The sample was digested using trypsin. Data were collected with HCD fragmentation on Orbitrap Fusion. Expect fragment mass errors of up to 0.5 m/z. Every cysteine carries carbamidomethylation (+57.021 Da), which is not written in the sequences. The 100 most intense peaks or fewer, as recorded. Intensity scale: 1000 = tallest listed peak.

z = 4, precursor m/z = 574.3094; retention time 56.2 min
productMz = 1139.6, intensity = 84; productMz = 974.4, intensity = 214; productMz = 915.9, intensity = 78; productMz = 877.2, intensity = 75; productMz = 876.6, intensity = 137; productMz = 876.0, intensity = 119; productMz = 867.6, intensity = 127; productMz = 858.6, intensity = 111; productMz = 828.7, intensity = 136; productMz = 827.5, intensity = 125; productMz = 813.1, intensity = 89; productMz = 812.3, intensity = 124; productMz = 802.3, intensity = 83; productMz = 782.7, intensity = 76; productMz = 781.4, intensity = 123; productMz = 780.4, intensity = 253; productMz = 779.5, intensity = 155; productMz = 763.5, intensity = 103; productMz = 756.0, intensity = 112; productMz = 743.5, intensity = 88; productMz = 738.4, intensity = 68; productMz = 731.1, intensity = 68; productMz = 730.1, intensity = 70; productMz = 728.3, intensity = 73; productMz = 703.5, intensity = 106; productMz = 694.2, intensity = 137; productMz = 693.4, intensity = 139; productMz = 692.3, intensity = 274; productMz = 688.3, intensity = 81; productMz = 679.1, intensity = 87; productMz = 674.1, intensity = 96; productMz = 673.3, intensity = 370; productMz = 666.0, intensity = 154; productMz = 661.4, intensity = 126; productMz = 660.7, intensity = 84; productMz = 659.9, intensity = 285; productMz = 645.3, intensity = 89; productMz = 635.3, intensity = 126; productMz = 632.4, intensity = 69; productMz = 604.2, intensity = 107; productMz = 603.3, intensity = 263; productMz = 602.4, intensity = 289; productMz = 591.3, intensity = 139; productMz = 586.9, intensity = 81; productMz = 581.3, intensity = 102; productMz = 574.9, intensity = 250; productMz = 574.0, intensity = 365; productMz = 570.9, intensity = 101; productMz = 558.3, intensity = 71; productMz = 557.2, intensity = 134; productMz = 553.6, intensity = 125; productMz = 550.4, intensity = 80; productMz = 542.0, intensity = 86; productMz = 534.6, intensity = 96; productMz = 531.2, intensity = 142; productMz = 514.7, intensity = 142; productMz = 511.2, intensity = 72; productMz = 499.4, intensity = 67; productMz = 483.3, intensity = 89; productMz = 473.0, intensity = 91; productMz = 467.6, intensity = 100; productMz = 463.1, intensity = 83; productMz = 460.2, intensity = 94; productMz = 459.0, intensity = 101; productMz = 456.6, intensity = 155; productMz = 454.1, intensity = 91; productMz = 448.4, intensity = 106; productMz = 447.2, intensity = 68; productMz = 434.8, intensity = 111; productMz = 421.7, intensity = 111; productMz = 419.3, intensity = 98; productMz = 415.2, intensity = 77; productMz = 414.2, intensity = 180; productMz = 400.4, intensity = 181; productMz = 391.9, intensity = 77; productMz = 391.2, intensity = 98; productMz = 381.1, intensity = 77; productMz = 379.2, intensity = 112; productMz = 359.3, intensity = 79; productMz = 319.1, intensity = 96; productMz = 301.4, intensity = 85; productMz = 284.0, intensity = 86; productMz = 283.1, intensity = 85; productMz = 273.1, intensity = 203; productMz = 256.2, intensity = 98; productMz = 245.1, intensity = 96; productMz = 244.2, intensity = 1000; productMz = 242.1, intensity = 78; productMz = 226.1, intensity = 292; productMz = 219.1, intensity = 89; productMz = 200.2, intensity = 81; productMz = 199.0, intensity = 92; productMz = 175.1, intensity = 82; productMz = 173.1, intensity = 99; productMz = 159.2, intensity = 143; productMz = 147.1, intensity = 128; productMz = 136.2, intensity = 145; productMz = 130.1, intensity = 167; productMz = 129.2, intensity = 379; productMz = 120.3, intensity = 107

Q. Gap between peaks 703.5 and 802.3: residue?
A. The gap comes to 98.8. The residue that fits is valine (V), residue mass 99.1.

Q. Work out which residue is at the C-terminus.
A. K, that is, lysine.

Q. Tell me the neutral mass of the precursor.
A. With 1.00728 as the proton mass, (m/z − 1.00728) × 4 = 2293.208 Da.

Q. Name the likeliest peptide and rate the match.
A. NWQELIKPNKLQVTAGDDPK
Reliability: confident, 99%

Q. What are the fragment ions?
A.
129.2 → y1-H2O
147.1 → y1
159.2 → imm. W
226.1 → y2-H2O
244.2 → y2
273.1 → a2
359.3 → y3
531.2 → y5
602.4 → y6
703.5 → y7
756.0 → y14^2+
802.3 → y8

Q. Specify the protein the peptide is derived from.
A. DNA-directed RNA polymerase subunit alpha (rpoA, B7L0S5), residues 6 to 25.

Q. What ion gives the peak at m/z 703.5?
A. At m/z 703.5: y7, corresponding to the last 7 residues (TAGDDPK), charge 1+.

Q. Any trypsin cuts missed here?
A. 1; cleavage was missed after K10.